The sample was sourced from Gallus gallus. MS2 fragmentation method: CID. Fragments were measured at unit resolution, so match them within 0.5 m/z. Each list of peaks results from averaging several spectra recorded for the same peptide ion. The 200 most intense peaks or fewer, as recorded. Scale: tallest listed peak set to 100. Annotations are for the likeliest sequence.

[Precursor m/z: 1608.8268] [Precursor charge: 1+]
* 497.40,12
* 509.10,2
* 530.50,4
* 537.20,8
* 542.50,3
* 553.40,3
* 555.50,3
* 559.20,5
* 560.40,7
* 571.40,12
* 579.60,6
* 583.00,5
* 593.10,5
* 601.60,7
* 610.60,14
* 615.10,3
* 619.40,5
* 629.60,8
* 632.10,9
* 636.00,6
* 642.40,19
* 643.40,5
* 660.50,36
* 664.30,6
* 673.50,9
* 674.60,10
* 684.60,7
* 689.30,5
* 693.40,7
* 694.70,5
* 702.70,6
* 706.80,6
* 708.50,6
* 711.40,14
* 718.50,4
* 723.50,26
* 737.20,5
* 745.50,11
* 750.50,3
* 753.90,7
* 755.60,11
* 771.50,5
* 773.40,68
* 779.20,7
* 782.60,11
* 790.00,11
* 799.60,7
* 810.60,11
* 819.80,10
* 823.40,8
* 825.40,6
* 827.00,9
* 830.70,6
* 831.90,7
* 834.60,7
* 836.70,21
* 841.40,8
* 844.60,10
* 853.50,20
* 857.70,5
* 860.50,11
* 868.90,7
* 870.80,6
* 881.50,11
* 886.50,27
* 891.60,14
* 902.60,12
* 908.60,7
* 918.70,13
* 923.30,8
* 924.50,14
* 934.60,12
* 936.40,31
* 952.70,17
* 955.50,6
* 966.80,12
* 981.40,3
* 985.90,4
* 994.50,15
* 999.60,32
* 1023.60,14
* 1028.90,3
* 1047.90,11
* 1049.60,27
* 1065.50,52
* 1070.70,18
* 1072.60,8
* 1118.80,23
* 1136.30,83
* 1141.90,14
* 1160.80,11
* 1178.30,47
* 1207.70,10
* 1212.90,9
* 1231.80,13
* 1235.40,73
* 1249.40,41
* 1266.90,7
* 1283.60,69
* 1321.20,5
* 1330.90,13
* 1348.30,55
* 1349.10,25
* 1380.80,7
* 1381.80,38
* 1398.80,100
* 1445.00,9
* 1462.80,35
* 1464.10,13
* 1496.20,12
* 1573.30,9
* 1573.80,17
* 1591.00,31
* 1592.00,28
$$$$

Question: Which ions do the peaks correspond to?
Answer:
  723.50 y6
  999.60 y8
  1070.70 y9
  1283.60 y12
  1398.80 y13
  773.40 b8
  886.50 b9
  1049.60 b10
  1462.80 b14
  1381.80 y13-NH3
  1231.80 b12-H2O
  745.50 a8
  1591.00 p-H2O

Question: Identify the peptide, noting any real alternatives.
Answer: IPDAAAAYIYEAVNK - 99%

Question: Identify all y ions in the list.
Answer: y6, y8, y9, y12 and y13.

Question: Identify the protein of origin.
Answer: Apovitellenin-1 (P02659), residues 38 to 52.

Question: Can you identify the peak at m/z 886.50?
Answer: What appears at m/z 886.50 is b9, namely the first 9 residues (IPDAAAAYI), charge 1+.

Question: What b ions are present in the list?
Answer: b8, b9, b10 and b14.